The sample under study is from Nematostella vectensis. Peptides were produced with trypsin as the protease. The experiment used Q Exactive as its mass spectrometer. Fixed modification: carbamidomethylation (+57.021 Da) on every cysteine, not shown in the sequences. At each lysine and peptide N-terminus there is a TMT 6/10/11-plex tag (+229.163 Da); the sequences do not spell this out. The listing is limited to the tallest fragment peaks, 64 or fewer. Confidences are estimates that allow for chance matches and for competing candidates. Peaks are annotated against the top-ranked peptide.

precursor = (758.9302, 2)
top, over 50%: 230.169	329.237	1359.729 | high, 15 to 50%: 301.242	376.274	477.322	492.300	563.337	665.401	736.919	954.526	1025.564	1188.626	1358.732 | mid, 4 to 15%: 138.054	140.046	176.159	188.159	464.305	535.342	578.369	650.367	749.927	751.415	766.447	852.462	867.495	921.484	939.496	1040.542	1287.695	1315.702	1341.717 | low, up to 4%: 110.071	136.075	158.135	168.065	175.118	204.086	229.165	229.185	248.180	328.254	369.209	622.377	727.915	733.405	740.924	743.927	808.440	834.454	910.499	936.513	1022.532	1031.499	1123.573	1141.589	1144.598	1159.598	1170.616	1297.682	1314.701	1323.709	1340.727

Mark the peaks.
376.274 -> y1+ +K, 477.322 -> y2+ +T, 578.369 -> y3+ +T, 665.401 -> y4+ +S, 766.447 -> y5+ +T, 867.495 -> y6+ +T, 954.526 -> y7+ +S, 1025.564 -> y8+ +A, 1188.626 -> y9+ +Y, 329.237 -> b1+ +V, 492.300 -> b2+ +Y, 563.337 -> b3+ +A, 650.367 -> b4+ +S, 751.415 -> b5+ +T, 852.462 -> b6+ +T, 939.496 -> b7+ +S, 1040.542 -> b8+ +T, 1141.589 -> b9+ +T, 936.513 -> y7-H2O+, 1170.616 -> y9-H2O+, 733.405 -> b5-H2O+, 834.454 -> b6-H2O+, 921.484 -> b7-H2O+, 1022.532 -> b8-H2O+, 1123.573 -> b9-H2O+, 301.242 -> a1+, 464.305 -> a2+, 535.342 -> a3+, 622.377 -> a4+, 749.927 -> precursor-H2O++, 136.075 -> imm(Y), 230.169 -> cleaved tag

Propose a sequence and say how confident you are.
VYASTTSTTK, 90%